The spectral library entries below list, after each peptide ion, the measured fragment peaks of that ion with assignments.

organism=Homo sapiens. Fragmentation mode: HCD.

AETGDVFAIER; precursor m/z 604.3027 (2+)
110.061 (2)
110.072 (2)
120.082 (6) [immonium F]
129.103 (2)
131.082 (2) [internal TG-CO]
136.077 (4)
138.056 (2)
155.082 (21)
157.134 (2)
158.093 (4) [y1-NH3]
159.078 (8) [internal TG]
159.093 (3)
173.093 (45) [a2]
175.120 (29) [y1]
187.109 (5)
195.077 (2)
201.088 (37) [b2]
202.119 (2)
213.088 (6)
219.115 (3) [internal FA]
226.120 (3)
243.135 (3) [internal IE]
247.144 (3) [internal VF]
252.099 (6)
256.095 (10) [internal TGD-H2O]
269.126 (4)
270.108 (2)
274.105 (31) [internal TGD]
284.127 (3) [b3-H2O]
287.136 (6) [y2-NH3]
302.136 (4) [b3]
304.163 (16) [y2]
318.182 (4) [y5++]
327.168 (2)
339.132 (3)
341.146 (2) [b4-H2O]
345.179 (5)
355.164 (3)
367.127 (12)
373.177 (3) [internal TGDV]
385.137 (6)
400.222 (4) [y3-NH3]
410.168 (3)
417.248 (16) [y3]
438.164 (5)
438.207 (2)
440.283 (3)
456.171 (7) [b5-H2O]
466.194 (2)
471.261 (2) [y4-NH3]
488.286 (44) [y4]
502.234 (2)
555.247 (3) [b6-H2O]
573.265 (2)
618.327 (4) [y5-NH3]
635.355 (100) [y5]
734.423 (56) [y6]
760.422 (3)
849.451 (22) [y7]
906.473 (34) [y8]
963.492 (2)
989.511 (2) [y9-H2O]
1007.521 (43) [y9]
1118.549 (3) [y10-H2O]
ID confidence: 0.99

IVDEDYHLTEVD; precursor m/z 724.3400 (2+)
110.072 (6) [immonium H]
120.082 (2)
134.046 (8) [y1]
185.166 (100) [a2]
201.125 (2) [internal EV-CO]
213.161 (36) [b2]
215.104 (3) [y2-H2O]
229.120 (2) [internal EV]
231.099 (3) [internal TE]
233.115 (14) [y2]
245.078 (3) [internal DE]
251.151 (5) [internal HL]
301.131 (2) [internal YH]
328.188 (8) [b3]
360.106 (3) [internal DED]
414.217 (3) [internal YHL]
416.158 (3) [internal DYH]
439.280 (3)
481.243 (4) [internal HLTE]
529.244 (2) [internal DYHL]
545.202 (2) [internal EDYH]
572.262 (2) [b5]
580.313 (3)
599.277 (2) [b10-H2O++]
608.284 (2) [b10++]
632.233 (7)
644.313 (3)
658.288 (3)
660.229 (20)
695.345 (2) [y6-H2O]
713.350 (7) [y6]
741.317 (2)
743.380 (3)
745.316 (5)
759.320 (5)
773.314 (24)
844.383 (4) [a7]
856.353 (5)
858.400 (3) [y7-H2O]
870.366 (2)
872.384 (11) [b7]
874.362 (11)
876.409 (6) [y7]
888.377 (4)
973.430 (4) [y8-H2O]
975.415 (3)
985.398 (14)
987.445 (3)
991.441 (4) [y8]
992.457 (2)
1003.407 (23)
1068.503 (5) [b9-H2O]
1074.483 (4)
1084.469 (7)
1086.510 (5) [b9]
1102.476 (28) [y9-H2O]
1120.488 (5) [y9]
1197.548 (11) [b10-H2O]
1201.540 (5)
1215.559 (17) [b10]
1217.510 (7) [y10-H2O]
1218.498 (5)
1235.513 (34) [y10]
1334.583 (7) [y11]
ID confidence: 0.99

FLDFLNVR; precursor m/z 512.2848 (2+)
111.044 (2)
117.375 (1)
120.073 (3)
120.081 (53) [immonium F]
127.532 (1)
129.054 (4)
175.119 (8) [y1]
180.405 (1)
183.114 (2)
185.164 (3)
186.149 (2)
202.782 (2)
214.119 (2) [internal NV]
233.165 (49) [a2]
261.160 (8) [b2]
274.190 (3) [y2]
371.201 (3) [y3-NH3]
376.187 (4) [b3]
388.230 (5) [y3]
417.899 (4)
449.588 (2)
479.618 (3)
497.890 (2)
500.355 (3)
501.316 (12) [y4]
609.604 (3)
626.350 (5)
648.385 (33) [y5]
661.862 (20)
718.404 (12)
763.409 (100) [y6]
876.494 (13) [y7]
ID confidence: 0.99

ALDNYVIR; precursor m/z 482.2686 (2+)
110.072 (2)
116.071 (2)
136.077 (6) [immonium Y]
141.067 (2)
156.114 (3)
157.134 (84) [a2]
158.093 (4) [y1-NH3]
175.120 (29) [y1]
183.114 (3)
185.057 (3)
185.130 (19) [b2]
185.165 (2) [internal VI-CO]
201.124 (2) [internal LD-CO]
205.073 (1)
212.068 (2)
213.161 (2) [internal VI]
221.104 (2)
229.119 (5) [internal LD]
230.078 (10) [internal DN]
235.145 (1) [internal YV-CO]
250.120 (3) [internal NY-CO]
263.140 (2) [internal YV]
271.178 (8) [y2-NH3]
275.177 (1)
278.115 (3) [internal NY]
288.204 (20) [y2]
300.157 (4) [b3]
348.121 (2)
365.148 (2)
369.179 (3)
370.247 (3) [y3-NH3]
375.132 (1)
376.114 (1)
377.184 (5) [internal NYV]
387.273 (28) [y3]
393.143 (13) [internal DNY]
397.173 (2) [b4-NH3]
407.821 (2)
423.753 (2)
429.181 (2)
447.195 (3)
452.262 (1)
472.327 (2)
475.186 (2)
492.212 (5) [internal DNYV]
532.243 (3)
533.313 (2) [y4-NH3]
550.338 (23) [y4]
585.414 (2)
630.328 (1)
647.355 (7) [y5-NH3]
664.381 (58) [y5]
699.456 (5)
718.391 (2)
744.373 (2)
761.398 (5) [y6-H2O]
762.383 (13) [y6-NH3]
779.409 (100) [y6]
790.377 (3)
805.423 (2)
833.420 (3)
875.469 (1) [y7-NH3]
892.495 (2) [y7]
903.465 (2)
ID confidence: 0.99

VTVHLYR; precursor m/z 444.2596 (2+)
110.072 (15) [immonium H]
128.099 (1)
128.108 (17)
138.092 (3)
149.045 (10)
155.118 (4)
164.119 (1)
166.062 (1)
173.129 (43) [a2]
175.119 (16) [y1]
183.114 (21) [b2-H2O]
201.124 (33) [b2]
203.086 (1)
209.140 (3) [internal VH-CO]
220.108 (5)
223.156 (3) [internal HL-CO]
225.043 (1)
237.135 (15) [internal VH]
237.161 (6)
251.151 (6) [internal HL]
254.187 (2)
282.182 (16) [b3-H2O]
294.667 (14) [y4++]
320.172 (2) [y2-H2O]
321.156 (2) [y2-NH3]
324.987 (5)
338.184 (29) [y2]
341.019 (77)
343.000 (3)
344.202 (9) [y5++]
348.170 (1)
350.222 (5) [internal VHL]
359.030 (62)
394.726 (8) [y6++]
399.717 (1)
409.256 (6) [a4]
416.229 (1)
429.091 (18)
433.260 (1) [y3-H2O]
435.253 (3) [p-H2O++]
437.252 (7) [b4]
451.268 (66) [y3]
550.338 (4) [b5]
571.305 (3) [y4-NH3]
588.327 (100) [y4]
589.421 (1)
685.424 (4)
687.396 (67) [y5]
788.444 (24) [y6]
798.435 (1)
ID confidence: 0.99

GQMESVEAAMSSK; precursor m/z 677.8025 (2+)
124.040 (8)
129.066 (23)
129.102 (13) [y1-H2O]
130.087 (5) [y1-NH3]
136.076 (3)
141.066 (10)
147.047 (5)
147.113 (11) [y1]
152.034 (30)
159.113 (3)
167.082 (3)
169.061 (68) [b2-NH3]
175.119 (3)
186.087 (100) [b2]
188.074 (6)
215.085 (2)
216.134 (5) [y2-H2O]
224.104 (12)
225.124 (6)
226.119 (3)
233.095 (14) [internal ME-CO]
234.144 (11) [y2]
240.134 (3)
242.150 (21)
243.080 (9) [internal ME-H2O]
244.063 (3)
261.090 (29) [internal ME]
298.140 (2)
300.100 (3) [b3-NH3]
309.155 (3)
317.128 (17) [b3]
321.176 (38) [y3]
330.112 (7) [internal MES-H2O]
335.134 (2)
337.152 (6)
348.123 (9) [internal MES]
355.234 (7)
369.176 (3)
375.168 (2)
392.191 (2)
429.138 (2)
440.214 (8)
450.240 (4)
452.217 (23) [y4]
458.222 (5)
523.255 (26) [y5]
569.249 (7)
571.255 (3)
587.261 (3)
594.291 (32) [y6]
614.257 (3) [b6-H2O]
705.322 (10) [y7-H2O]
715.373 (7)
723.334 (41) [y7]
822.402 (22) [y8]
891.422 (7) [y9-H2O]
909.432 (74) [y9]
927.442 (16)
998.493 (5)
1020.470 (12) [y10-H2O]
1038.477 (35) [y10]
1111.565 (3)
1112.572 (3)
1169.518 (31) [y11]
ID confidence: 0.99